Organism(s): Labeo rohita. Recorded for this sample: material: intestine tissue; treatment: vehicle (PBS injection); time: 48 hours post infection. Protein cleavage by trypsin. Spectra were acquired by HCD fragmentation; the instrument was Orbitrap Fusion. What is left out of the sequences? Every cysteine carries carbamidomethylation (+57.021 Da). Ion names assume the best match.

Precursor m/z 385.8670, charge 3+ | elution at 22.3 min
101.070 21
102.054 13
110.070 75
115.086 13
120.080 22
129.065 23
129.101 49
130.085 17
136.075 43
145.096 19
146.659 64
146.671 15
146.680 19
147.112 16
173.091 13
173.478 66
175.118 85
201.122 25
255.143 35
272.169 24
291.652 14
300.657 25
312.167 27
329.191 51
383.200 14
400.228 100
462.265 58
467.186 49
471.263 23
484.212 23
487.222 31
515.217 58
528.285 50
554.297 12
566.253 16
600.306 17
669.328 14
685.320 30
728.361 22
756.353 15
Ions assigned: 175.118 is y1; 272.169 is y2; 329.191 is y3; 400.228 is y4; 471.263 is y5; 528.285 is y6; 515.217 is b5; 685.320 is b7; 756.353 is b8; 255.143 is y2-NH3; 312.167 is y3-NH3; 383.200 is y4-NH3; 487.222 is a5; 728.361 is a8; 102.054 is imm(E)
ID: GDRGELGAAGPR
Match confidence: 0.99
Mods: none | Formula: C46H78N18O17 | Calculated monoisotopic mass: 1154.5792 Da | Error: -0.1 ppm | Source protein: Collagen alpha-1(V) chain (H4Q32_019699, A0ABQ8LLN9) | Location: 750-761 | Precursor neutral mass: 1154.579 Da | Order not fixed by the main ion series: G1-E5